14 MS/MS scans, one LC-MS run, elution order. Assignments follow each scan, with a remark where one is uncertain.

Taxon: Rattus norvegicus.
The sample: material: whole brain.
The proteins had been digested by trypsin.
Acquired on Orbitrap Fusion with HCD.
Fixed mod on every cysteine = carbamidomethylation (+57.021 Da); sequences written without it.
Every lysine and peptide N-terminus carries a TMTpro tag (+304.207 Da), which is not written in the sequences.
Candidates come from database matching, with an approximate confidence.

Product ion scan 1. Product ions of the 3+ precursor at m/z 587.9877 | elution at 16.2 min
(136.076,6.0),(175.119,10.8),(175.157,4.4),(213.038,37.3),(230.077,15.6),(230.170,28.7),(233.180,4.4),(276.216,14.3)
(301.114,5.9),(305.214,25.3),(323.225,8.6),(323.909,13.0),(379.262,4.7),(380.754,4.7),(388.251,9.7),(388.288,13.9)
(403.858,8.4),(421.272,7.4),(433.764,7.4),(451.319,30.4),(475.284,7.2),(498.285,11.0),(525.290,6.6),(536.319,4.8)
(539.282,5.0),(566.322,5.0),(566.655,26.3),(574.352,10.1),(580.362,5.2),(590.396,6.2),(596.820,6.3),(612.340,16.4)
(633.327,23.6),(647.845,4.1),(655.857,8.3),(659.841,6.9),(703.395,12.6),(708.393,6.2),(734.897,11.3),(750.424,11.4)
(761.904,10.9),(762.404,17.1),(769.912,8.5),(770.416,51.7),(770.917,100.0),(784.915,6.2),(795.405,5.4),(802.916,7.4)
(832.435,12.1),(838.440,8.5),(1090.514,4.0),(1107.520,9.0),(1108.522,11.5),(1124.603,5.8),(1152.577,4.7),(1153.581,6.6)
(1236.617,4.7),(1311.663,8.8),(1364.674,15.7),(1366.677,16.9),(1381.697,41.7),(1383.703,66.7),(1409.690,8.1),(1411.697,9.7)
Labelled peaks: y1 at 451.319, y4++ at 433.764, y5++ at 498.285, y6 at 1124.603, y7++ at 612.340, y8++ at 655.857, b2 at 539.282, y2-NH3 at 590.396, y3-NH3 at 750.424, b2-CH4SO at 475.284, b3-CH4SO at 574.352, b4-CH4SO at 703.395, b5-CH4SO at 832.435, prec-CH4SO+++ at 566.655, cleaved tag at 305.214
Hits:
- M[Oxidation]SVEEVCRK | 0.90

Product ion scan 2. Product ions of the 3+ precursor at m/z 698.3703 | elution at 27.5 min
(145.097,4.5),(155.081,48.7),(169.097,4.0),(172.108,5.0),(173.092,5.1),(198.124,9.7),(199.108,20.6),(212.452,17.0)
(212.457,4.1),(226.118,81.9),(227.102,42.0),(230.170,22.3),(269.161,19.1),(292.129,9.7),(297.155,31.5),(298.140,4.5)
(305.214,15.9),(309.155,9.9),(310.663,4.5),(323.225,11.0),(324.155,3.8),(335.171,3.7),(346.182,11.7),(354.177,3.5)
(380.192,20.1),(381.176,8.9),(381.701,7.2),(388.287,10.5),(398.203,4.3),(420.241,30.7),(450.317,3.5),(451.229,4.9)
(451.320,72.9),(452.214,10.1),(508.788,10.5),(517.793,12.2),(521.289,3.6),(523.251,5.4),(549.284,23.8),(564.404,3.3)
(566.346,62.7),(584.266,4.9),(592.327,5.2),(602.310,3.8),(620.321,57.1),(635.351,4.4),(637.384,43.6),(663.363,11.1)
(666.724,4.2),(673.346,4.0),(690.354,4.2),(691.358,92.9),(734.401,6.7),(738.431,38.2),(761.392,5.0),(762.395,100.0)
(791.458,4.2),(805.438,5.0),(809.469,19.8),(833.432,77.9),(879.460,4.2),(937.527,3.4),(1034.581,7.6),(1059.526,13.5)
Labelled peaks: y1 at 451.320, y2 at 566.346, y3 at 637.384, y4 at 738.431, y5 at 809.469, y7 at 937.527, y8 at 1034.581, y8++ at 517.793, b1 at 420.241, b2 at 549.284, b3 at 620.321, b4 at 691.358, b5 at 762.395, b6 at 833.432, b8 at 1059.526, y5-H2O at 791.458, y8-H2O++ at 508.788, b3-H2O at 602.310, b4-H2O at 673.346, a2 at 521.289, a3 at 592.327, a4 at 663.363, a5 at 734.401, a6 at 805.438, int AT-CO at 145.097, int PG at 155.081, int AP at 169.097, int AT at 173.092, int PE-CO at 199.108, int PGA at 226.118, int PE at 227.102, int PGAA at 297.155, int APE at 298.140, int PEP at 324.155, int PEPG at 381.176, int PGAAT at 398.203, int PEPGA at 452.214, int PEPGAA at 523.251, cleaved tag at 305.214
Hits:
- DEAAAAPEPGAATADK | 0.99

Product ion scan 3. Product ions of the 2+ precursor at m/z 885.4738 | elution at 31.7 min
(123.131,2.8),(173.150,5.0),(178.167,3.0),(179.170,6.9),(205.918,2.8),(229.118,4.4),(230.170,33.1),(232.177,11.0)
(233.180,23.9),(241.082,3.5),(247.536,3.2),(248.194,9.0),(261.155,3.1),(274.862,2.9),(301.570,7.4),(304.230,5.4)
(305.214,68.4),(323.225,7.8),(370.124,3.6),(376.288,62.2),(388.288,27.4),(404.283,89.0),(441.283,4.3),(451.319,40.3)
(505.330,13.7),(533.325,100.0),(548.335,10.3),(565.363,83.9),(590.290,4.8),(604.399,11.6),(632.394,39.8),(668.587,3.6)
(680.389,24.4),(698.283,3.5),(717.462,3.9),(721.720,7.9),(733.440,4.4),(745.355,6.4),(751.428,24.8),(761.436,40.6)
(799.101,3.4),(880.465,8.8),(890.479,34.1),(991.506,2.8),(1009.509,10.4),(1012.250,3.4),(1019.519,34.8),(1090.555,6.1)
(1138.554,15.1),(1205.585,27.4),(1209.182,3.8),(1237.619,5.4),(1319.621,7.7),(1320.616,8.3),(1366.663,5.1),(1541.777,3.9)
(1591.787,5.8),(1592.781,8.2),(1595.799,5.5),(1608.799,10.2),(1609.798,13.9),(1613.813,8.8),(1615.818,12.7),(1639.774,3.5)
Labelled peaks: y1 at 451.319, y2 at 565.363, y3 at 680.389, y4 at 751.428, y5 at 880.465, y6 at 1009.509, y7 at 1138.554, y8 at 1237.619, y9 at 1366.663, b1 at 404.283, b2 at 533.325, b3 at 632.394, b4 at 761.436, b5 at 890.479, b6 at 1019.519, b7 at 1090.555, b8 at 1205.585, b9 at 1319.621, y2-NH3 at 548.335, y6-H2O at 991.506, a1 at 376.288, a2 at 505.330, a3 at 604.399, a4 at 733.440, int EV at 229.118, cleaved tag at 305.214, b9 13C at 1320.616
Hits:
- VEVEEEADNK | 0.99

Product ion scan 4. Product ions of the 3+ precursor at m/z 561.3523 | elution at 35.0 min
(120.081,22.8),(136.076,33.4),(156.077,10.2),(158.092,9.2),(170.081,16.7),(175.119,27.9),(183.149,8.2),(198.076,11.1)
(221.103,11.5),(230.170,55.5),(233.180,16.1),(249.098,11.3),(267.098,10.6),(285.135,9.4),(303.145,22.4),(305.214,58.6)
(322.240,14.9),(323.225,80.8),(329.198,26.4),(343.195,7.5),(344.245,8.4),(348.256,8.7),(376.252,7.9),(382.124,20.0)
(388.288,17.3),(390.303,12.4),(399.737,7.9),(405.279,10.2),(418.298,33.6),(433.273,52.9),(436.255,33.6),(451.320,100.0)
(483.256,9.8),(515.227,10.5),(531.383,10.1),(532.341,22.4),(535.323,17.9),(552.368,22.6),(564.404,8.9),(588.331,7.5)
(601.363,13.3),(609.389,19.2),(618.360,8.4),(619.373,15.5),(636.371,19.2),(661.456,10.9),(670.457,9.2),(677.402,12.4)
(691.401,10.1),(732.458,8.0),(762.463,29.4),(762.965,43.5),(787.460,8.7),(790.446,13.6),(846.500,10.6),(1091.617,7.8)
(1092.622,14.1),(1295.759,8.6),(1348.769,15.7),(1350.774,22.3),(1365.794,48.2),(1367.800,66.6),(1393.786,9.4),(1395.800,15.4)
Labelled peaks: y1 at 451.320, y2 at 552.368, b1 at 418.298, b2 at 531.383, b3++ at 344.245, b3-NH3 at 670.457, a1 at 390.303, cleaved tag at 305.214
Hits:
- LLRQESVTK | 0.60

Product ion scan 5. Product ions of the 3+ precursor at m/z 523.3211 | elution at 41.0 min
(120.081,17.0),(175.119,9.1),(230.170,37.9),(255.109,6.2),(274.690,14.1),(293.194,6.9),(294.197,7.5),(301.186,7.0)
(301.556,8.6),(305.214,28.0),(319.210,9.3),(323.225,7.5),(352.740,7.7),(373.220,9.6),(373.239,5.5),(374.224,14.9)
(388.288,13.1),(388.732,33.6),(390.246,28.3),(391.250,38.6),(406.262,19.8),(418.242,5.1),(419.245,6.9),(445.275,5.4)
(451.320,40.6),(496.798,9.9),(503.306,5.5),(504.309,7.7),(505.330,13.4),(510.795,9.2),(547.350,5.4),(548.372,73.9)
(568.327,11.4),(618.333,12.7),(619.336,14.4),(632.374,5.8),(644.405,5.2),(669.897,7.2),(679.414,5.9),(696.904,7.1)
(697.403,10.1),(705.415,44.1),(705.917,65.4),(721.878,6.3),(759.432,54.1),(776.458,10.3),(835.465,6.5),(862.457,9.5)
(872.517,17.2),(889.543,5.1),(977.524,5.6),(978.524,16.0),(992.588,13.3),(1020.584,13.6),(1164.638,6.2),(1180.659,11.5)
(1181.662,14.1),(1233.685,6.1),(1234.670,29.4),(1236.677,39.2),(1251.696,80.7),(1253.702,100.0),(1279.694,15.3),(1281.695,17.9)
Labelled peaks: y1 at 451.320, y2 at 548.372, y2++ at 274.690, y3 at 679.414, b1 at 406.262, b2 at 505.330, b4 at 776.458, b4++ at 388.732, b5 at 889.543, b5++ at 445.275, b6 at 1020.584, b6++ at 510.795, b3-NH3 at 644.405, b4-NH3 at 759.432, b5-NH3 at 872.517, a6 at 992.588, cleaved tag at 305.214
Hits:
- TVRDLMPK | 0.85

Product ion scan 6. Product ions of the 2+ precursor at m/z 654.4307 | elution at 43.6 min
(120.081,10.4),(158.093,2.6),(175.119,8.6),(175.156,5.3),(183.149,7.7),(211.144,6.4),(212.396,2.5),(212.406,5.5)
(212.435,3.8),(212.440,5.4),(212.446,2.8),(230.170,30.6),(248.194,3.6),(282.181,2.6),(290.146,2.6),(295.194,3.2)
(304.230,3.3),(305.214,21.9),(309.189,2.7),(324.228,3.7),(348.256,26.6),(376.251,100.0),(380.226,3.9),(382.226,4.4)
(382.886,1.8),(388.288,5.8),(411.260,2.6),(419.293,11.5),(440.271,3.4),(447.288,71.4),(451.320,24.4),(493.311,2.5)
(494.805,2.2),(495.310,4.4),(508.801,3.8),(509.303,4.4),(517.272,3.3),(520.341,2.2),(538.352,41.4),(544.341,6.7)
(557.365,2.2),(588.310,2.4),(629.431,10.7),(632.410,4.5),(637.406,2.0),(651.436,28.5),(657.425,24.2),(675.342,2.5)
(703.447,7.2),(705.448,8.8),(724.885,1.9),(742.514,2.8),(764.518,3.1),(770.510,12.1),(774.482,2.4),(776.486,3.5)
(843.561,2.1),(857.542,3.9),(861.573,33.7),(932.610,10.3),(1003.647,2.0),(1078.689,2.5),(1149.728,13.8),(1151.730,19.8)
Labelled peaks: y1 at 451.320, y2 at 538.352, y3 at 651.436, y4 at 764.518, y5 at 861.573, y6 at 932.610, b1 at 376.251, b2 at 447.288, b3 at 544.341, b4 at 657.425, b5 at 770.510, b6 at 857.542, y2-H2O at 520.341, y5-H2O at 843.561, a1 at 348.256, a2 at 419.293, a4 at 629.431, a5 at 742.514, int PI-CO at 183.149, int PI at 211.144, int API at 282.181, int PIL at 324.228, int PILS at 411.260, cleaved tag at 305.214
Hits:
- AAPILSK | 0.99

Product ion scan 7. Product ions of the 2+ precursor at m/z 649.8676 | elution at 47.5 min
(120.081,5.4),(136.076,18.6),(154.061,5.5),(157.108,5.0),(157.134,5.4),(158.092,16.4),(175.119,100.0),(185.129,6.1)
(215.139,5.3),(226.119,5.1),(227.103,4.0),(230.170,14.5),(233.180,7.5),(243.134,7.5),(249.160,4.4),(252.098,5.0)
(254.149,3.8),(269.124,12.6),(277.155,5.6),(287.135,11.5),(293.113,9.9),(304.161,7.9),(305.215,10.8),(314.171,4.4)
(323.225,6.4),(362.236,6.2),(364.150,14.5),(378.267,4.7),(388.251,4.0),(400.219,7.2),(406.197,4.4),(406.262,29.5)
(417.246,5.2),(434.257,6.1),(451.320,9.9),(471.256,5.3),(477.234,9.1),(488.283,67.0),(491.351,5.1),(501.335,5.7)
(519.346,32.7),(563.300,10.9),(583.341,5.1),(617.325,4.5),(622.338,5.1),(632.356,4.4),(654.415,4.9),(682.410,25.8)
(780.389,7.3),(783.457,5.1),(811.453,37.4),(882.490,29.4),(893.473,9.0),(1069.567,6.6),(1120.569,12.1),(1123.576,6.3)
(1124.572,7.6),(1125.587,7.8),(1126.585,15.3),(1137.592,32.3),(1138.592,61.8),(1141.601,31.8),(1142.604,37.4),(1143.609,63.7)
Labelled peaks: y1 at 175.119, y2 at 304.161, y3 at 417.246, y4 at 488.283, y5 at 617.325, y6 at 780.389, y7 at 893.473, b1 at 406.262, b2 at 519.346, b3 at 682.410, b4 at 811.453, b5 at 882.490, y1-H2O at 157.108, y1-NH3 at 158.092, y2-NH3 at 287.135, y3-NH3 at 400.219, y4-NH3 at 471.256, b2-H2O at 501.335, a1 at 378.267, a2 at 491.351, a3 at 654.415, a4 at 783.457, int AL-CO at 157.134, int AL at 185.129, int LE-CO at 215.139, int LE at 243.134, int LY-CO at 249.160, int LY at 277.155, int YE at 293.113, int EAL at 314.171, int YEA at 364.150, int LYE at 406.197, int LYEA at 477.234, immonium Y at 136.076, cleaved tag at 305.215
Hits:
- TLYEALER | 0.99

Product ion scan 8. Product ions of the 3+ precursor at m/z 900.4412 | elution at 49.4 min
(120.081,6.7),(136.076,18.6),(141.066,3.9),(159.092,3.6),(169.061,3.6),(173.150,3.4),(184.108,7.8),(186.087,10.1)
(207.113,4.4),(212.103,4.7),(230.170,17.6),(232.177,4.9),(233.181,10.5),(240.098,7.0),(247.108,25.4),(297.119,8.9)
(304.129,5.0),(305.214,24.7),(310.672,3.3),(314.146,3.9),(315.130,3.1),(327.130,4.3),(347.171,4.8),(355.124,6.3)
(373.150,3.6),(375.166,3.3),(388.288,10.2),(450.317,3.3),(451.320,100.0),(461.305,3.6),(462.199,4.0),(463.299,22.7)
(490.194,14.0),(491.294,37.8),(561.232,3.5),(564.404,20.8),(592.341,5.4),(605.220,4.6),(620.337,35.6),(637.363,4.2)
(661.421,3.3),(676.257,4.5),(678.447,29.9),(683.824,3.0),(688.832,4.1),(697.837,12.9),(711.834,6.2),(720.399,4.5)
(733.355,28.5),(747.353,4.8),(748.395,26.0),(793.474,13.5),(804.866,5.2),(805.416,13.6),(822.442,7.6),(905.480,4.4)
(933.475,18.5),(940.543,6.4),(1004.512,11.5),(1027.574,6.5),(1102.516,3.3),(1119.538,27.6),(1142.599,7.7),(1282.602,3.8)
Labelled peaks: y1 at 451.320, y2 at 564.404, y3 at 678.447, y4 at 793.474, y5 at 940.543, y6 at 1027.574, y7 at 1142.599, b1 at 491.294, b2 at 620.337, b3 at 748.395, b4 at 805.416, b5 at 933.475, b6 at 1004.512, b7 at 1119.538, b8 at 1282.602, y3-NH3 at 661.421, b7-NH3 at 1102.516, a1 at 463.299, a2 at 592.341, a3 at 720.399, a5 at 905.480, int QG at 186.087, int EQG-H2O at 297.119, int QGQ at 314.146, int EQG at 315.130, immonium F at 120.081, immonium Y at 136.076, immonium W at 159.092, cleaved tag at 305.214
Hits:
- WEQGQADYM[Oxidation]GADSFDNIK | 0.90

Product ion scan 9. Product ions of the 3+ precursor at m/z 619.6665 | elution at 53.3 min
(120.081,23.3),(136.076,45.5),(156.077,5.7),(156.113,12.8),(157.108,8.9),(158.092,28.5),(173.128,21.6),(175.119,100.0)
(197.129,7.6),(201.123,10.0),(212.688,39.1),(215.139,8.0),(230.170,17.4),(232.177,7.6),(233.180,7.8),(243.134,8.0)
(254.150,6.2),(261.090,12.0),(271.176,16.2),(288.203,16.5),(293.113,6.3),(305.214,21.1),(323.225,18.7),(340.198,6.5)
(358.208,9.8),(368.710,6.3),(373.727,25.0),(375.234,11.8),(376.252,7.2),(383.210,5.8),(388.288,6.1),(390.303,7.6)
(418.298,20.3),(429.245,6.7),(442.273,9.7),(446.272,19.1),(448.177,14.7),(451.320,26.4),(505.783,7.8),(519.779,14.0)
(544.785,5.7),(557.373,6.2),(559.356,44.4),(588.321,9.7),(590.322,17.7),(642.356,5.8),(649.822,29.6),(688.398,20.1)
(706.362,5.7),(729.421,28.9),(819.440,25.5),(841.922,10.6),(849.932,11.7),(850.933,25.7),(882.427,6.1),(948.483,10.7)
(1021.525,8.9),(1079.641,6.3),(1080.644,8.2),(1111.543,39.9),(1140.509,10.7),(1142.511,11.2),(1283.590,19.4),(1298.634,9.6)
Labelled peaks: y1 at 175.119, y2 at 288.203, y3 at 375.234, y4 at 446.272, y5 at 559.356, y6 at 688.398, y7 at 819.440, y8 at 948.483, y9 at 1111.543, y11 at 1283.590, b1 at 418.298, b4++ at 373.727, b6++ at 519.779, b8 at 1298.634, b8++ at 649.822, b9++ at 706.362, y1-H2O at 157.108, y1-NH3 at 158.092, y2-NH3 at 271.176, y3-NH3 at 358.208, y4-NH3 at 429.245, b2-NH3 at 557.373, b4-NH3 at 729.421, b6-NH3 at 1021.525, a1 at 390.303, int SL-CO at 173.128, int SL at 201.123, int EI-CO at 215.139, int EI at 243.134, int EM at 261.090, int YE at 293.113, immonium Y at 136.076, cleaved tag at 305.214
Hits:
- IRGDYEMEIASLR | 0.99

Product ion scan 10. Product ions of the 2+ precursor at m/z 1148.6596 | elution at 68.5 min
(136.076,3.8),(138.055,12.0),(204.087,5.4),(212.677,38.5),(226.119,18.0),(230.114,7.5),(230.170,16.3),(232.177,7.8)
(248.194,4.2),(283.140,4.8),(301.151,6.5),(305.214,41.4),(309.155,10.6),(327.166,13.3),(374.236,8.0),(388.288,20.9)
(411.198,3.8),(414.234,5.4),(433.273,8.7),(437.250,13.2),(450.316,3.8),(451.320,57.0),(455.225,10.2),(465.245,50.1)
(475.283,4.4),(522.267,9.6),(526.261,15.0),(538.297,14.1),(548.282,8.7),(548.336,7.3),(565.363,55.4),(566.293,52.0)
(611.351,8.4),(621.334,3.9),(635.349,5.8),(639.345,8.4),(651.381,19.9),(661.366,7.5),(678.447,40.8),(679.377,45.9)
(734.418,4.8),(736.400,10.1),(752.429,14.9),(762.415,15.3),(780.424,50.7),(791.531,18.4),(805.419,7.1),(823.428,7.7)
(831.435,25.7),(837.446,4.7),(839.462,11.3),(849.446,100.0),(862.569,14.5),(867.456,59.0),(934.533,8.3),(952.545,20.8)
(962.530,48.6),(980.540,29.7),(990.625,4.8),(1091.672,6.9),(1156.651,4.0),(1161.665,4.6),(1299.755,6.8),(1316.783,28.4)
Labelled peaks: y1 at 451.320, y2 at 565.363, y3 at 678.447, y4 at 791.531, y5 at 862.569, y6 at 990.625, y7 at 1091.672, y9 at 1316.783, b1 at 465.245, b2 at 566.293, b3 at 679.377, b4 at 780.424, b5 at 867.456, b6 at 980.540, y2-NH3 at 548.336, y9-NH3 at 1299.755, b2-H2O at 548.282, b3-H2O at 661.366, b4-H2O at 762.415, b5-H2O at 849.446, b6-H2O at 962.530, a1 at 437.250, a2 at 538.297, a3 at 651.381, a4 at 752.429, a5 at 839.462, a6 at 952.545, int PQ at 226.119, int QT at 230.114, int TQA-H2O at 283.140, int TQA at 301.151, int PQT-H2O at 309.155, int PQT at 327.166, int TQAL at 414.234, int PQTQ at 455.225, int PQTQA at 526.261, int PQTQAL at 639.345, cleaved tag at 305.214
Hits:
- CTLTSIPQTQALLNK | 0.99

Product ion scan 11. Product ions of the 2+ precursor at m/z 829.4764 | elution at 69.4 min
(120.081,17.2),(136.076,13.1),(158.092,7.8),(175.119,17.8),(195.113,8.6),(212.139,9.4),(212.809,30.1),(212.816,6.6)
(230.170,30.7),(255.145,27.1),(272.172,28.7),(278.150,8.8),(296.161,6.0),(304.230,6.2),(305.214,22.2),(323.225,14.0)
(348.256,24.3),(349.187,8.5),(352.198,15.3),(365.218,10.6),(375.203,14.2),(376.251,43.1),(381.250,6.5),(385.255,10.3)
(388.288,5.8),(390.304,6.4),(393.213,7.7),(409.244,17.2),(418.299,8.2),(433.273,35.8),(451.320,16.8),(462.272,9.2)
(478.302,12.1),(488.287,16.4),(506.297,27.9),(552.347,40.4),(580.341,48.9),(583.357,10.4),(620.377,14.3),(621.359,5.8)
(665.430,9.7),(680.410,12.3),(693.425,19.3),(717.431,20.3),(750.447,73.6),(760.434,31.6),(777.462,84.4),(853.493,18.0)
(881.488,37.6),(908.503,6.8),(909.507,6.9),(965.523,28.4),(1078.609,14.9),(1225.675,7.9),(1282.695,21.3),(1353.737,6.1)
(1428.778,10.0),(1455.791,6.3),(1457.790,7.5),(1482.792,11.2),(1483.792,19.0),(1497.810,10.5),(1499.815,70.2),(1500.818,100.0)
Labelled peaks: y1 at 175.119, y2 at 272.172, y3 at 385.255, y5 at 583.357, y6 at 680.410, y7 at 777.462, y8 at 908.503, y9 at 965.523, y10 at 1078.609, y11 at 1225.675, y12 at 1282.695, b1 at 376.251, b2 at 433.273, b3 at 580.341, b4 at 693.425, b5 at 750.447, b6 at 881.488, y1-NH3 at 158.092, y2-NH3 at 255.145, y7-NH3 at 760.434, a1 at 348.256, a3 at 552.347, a4 at 665.430, a6 at 853.493, int PP at 195.113, int PPT-H2O at 278.150, int PPT at 296.161, int GFIG at 375.203, int PPPT at 393.213, int PPTL at 409.244, int PPPTL at 506.297, immonium F at 120.081, cleaved tag at 305.214, y8 13C at 909.507
Hits:
- AGFIGMPPPTLPR | 0.99

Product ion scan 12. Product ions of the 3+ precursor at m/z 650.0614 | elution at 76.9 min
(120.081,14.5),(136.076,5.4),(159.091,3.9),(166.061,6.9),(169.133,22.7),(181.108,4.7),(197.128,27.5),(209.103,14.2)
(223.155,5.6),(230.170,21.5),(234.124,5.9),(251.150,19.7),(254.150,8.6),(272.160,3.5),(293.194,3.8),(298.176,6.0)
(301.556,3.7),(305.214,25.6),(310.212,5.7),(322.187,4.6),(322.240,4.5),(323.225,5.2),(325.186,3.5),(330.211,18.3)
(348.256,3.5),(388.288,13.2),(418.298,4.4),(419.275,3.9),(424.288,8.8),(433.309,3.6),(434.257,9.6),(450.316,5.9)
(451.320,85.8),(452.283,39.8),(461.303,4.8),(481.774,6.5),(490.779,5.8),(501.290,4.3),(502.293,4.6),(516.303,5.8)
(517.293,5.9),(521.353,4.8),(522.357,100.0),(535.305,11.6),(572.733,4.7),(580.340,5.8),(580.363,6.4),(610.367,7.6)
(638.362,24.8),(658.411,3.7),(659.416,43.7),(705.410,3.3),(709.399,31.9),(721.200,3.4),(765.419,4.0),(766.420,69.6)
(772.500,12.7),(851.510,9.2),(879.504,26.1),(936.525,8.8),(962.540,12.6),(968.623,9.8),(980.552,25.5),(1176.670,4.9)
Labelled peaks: y1 at 451.320, y2 at 522.357, y3 at 659.416, y3++ at 330.211, y4 at 772.500, y6 at 968.623, b1 at 452.283, b2 at 638.362, b3 at 709.399, b4 at 766.420, b5 at 879.504, b6 at 980.552, b8 at 1176.670, y1-H2O at 433.309, b6-H2O at 962.540, a1 at 424.288, a2 at 610.367, a5 at 851.510, int PV-CO at 169.133, int HA-CO at 181.108, int PV at 197.128, int HA at 209.103, int LH-CO at 223.155, int LH at 251.150, int GLT-H2O at 254.150, int GLT at 272.160, int TPV at 298.176, int PVL at 310.212, int LHA at 322.187, immonium F at 120.081, immonium W at 159.091, cleaved tag at 305.214
Hits:
- FWAGLTPVLHAK | 0.99

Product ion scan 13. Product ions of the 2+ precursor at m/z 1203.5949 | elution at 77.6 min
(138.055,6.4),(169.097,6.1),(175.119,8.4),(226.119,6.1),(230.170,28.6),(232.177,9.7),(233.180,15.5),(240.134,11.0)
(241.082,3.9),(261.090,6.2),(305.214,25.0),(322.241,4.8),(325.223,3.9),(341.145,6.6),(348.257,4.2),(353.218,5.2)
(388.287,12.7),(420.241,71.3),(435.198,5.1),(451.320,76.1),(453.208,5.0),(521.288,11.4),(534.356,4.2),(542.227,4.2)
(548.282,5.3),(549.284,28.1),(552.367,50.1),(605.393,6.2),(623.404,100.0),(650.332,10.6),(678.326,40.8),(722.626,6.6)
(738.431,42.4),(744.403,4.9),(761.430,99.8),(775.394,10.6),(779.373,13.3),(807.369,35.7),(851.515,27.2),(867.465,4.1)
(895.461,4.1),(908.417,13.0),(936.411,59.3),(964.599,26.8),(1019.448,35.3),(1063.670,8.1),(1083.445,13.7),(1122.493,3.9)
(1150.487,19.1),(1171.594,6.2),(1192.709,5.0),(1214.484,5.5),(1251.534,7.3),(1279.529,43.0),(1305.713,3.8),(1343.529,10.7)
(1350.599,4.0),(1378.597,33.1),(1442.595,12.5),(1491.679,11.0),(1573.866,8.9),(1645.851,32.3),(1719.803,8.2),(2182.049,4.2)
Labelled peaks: y1 at 451.320, y2 at 552.367, y3 at 623.404, y4 at 738.431, y5 at 851.515, y6 at 964.599, y7 at 1063.670, y8 at 1192.709, b1 at 420.241, b2 at 549.284, b3 at 678.326, b4 at 807.369, b5 at 936.411, b6 at 1083.445, b7 at 1214.484, b8 at 1343.529, b9 at 1442.595, y2-H2O at 534.356, y3-H2O at 605.393, b6-CH4SO at 1019.448, b7-CH4SO at 1150.487, b8-CH4SO at 1279.529, b9-CH4SO at 1378.597, b10-CH4SO at 1491.679, b12-CH4SO at 1719.803, a2 at 521.288, a3 at 650.332, a4 at 779.373, a5 at 908.417, prec-CH4SO++ at 1171.594, int ME at 261.090, cleaved tag at 305.214
Hits:
- DEEEEM[Oxidation]MEVLLDATK | 0.99

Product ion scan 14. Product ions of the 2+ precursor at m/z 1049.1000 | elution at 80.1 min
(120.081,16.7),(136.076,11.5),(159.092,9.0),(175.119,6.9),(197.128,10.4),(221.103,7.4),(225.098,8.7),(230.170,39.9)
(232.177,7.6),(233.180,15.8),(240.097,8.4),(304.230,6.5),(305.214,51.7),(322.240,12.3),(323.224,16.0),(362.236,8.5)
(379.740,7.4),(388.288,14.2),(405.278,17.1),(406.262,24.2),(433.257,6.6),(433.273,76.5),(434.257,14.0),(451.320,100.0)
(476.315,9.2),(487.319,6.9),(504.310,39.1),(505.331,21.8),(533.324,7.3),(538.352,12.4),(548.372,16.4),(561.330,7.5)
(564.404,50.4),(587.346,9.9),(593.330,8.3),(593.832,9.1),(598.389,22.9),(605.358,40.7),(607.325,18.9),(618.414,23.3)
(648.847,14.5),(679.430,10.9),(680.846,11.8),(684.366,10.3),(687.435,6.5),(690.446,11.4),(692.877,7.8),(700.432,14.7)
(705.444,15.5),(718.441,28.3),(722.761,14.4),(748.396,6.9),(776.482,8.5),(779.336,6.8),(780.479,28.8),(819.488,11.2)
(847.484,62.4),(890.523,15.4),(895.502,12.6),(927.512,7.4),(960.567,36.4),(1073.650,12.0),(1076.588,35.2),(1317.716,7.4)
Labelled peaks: y1 at 451.320, y2 at 564.404, y3 at 679.430, y4 at 780.479, y5 at 895.502, b1 at 433.273, b2 at 504.310, b3 at 605.358, b4 at 718.441, b5 at 847.484, b6 at 960.567, b7 at 1073.650, b9 at 1317.716, b3-H2O at 587.346, b4-H2O at 700.432, a1 at 405.278, a2 at 476.315, a4 at 690.446, a5 at 819.488, cleaved tag at 305.214
Hits:
- QATLELLEDTDLK | 0.99